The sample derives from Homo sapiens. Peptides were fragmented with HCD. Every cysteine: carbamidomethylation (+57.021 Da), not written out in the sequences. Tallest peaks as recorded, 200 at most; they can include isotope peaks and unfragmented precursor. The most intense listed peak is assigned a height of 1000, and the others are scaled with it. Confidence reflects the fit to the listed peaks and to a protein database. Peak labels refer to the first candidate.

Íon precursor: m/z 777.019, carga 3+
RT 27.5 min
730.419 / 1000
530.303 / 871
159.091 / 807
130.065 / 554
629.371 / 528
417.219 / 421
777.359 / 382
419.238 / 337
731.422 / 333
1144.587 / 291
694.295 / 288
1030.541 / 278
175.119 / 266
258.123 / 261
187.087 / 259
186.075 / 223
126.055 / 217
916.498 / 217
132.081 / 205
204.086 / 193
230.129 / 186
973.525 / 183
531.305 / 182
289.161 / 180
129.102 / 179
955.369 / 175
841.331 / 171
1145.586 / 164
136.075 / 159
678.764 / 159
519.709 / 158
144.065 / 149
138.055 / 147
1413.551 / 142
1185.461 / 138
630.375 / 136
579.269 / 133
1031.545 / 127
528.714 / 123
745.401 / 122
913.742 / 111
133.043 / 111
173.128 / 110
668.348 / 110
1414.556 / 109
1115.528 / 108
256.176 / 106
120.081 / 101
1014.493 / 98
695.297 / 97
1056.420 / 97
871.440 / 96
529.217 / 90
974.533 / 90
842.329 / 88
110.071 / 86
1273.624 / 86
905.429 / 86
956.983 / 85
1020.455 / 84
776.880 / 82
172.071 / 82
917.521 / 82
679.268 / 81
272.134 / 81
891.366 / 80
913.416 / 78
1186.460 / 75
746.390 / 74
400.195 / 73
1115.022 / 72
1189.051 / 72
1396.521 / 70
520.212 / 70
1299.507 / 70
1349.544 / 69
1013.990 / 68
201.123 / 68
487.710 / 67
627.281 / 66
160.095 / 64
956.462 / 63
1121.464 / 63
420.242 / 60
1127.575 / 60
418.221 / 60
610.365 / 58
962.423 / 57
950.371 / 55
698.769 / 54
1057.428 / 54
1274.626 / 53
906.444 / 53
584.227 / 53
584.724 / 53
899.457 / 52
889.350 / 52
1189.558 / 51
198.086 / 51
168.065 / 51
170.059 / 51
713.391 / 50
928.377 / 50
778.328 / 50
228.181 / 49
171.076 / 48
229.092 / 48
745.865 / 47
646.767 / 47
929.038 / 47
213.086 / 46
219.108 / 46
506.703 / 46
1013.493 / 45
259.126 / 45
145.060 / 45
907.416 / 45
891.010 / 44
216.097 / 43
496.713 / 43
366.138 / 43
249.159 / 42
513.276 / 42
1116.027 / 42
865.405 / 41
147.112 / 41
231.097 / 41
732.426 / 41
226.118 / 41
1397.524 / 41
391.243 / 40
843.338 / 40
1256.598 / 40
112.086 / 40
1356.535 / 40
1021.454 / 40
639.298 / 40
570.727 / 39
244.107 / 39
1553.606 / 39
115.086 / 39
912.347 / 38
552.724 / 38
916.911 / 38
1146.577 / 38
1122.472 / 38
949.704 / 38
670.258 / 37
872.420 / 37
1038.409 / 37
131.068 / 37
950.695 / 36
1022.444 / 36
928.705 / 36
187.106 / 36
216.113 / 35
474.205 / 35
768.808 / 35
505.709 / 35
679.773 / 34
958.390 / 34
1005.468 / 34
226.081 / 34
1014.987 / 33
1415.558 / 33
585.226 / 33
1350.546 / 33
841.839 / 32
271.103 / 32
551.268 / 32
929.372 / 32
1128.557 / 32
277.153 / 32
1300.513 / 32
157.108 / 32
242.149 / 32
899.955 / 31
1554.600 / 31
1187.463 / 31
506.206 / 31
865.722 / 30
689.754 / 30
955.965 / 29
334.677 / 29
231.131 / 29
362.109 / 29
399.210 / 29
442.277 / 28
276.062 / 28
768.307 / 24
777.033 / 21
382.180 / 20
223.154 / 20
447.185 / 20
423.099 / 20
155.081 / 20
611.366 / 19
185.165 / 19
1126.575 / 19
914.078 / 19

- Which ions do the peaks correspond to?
  y6 = 730.419, y4 = 530.303, W immonium = 159.091, y5 = 629.371, y3 = 417.219, b3 = 419.238, y6 iso1 = 731.422, y10 = 1144.587, b5 = 694.295, y9 = 1030.541, y1 = 175.119, y7 = 916.498, y8 = 973.525, y4 iso1 = 531.305, y2 = 289.161, b7 = 955.369, b6 = 841.331, y10 iso1 = 1145.586, Y immonium = 136.075, b11(2+) = 678.764, b8-H2O(2+) = 519.709, b12 = 1413.551, b9 = 1185.461, y5 iso1 = 630.375, b4 = 579.269, y9 iso1 = 1031.545, b8(2+) = 528.714, C(cam) immonium = 133.043, internal TV-CO = 173.128, b12 iso1 = 1414.556, b2 = 256.176, b2-NH3(2+) = 120.081, b5 iso1 = 695.297, b8 = 1056.420, b8(2+) iso1 = 529.217, y8 iso1 = 974.533, b6 iso1 = 842.329, y11 = 1273.624, internal NG = 172.071, b11(2+) iso1 = 679.268, y2-NH3 = 272.134, b15-H2O(2+) = 891.366, b9 iso1 = 1186.460, y3-NH3 = 400.195, b12-NH3 = 1396.521, b8-H2O(2+) iso1 = 520.212, b10 = 1299.507, b12-CH4SO = 1349.544, internal TV = 201.123, W immonium iso1 = 160.095, b9-CH4SO = 1121.464, b3 iso1 = 420.242, y3 iso1 = 418.221, b12-NH3(2+) = 698.769, b8 iso1 = 1057.428, y11 iso1 = 1274.626, b9-H2O(2+) = 584.227, b9-NH3(2+) = 584.724, internal NT-H2O = 198.086, y6-NH3 = 713.391, a2 = 228.181, internal NGG = 229.092, internal TE-H2O = 213.086, internal NT = 216.097, y4-NH3 = 513.276, internal TE = 231.097, y6 iso2 = 732.426, b12-NH3 iso1 = 1397.524, a3 = 391.243, b6 iso2 = 843.338, y11-NH3 = 1256.598, R-NH3 immonium = 112.086, b11 = 1356.535, internal GW = 244.107, b9-CH4SO iso1 = 1122.472, b11-NH3(2+) = 670.258, b8-H2O = 1038.409, internal GW-CO = 216.113, b11(2+) iso2 = 679.773, b12 iso2 = 1415.558, b9-NH3(2+) iso1 = 585.226, b12-CH4SO iso1 = 1350.546, b10 iso1 = 1300.513, y1-H2O = 157.108, internal IQ = 242.149, b9 iso2 = 1187.463, y3-H2O = 399.210, internal CD = 276.062, internal CDM[Oxidation] = 423.099, y10-H2O = 1126.575

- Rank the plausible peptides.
  - RVYCDM[Oxidation]NTENGGWTVIQNR, probability 0.99

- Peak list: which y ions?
  y1, y2, y3, y4, y5, y6, y7, y8, y9, y10 and y11.

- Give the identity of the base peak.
  m/z 730.419 corresponds to y6, i.e. the last 6 residues (TVIQNR), charge 1+.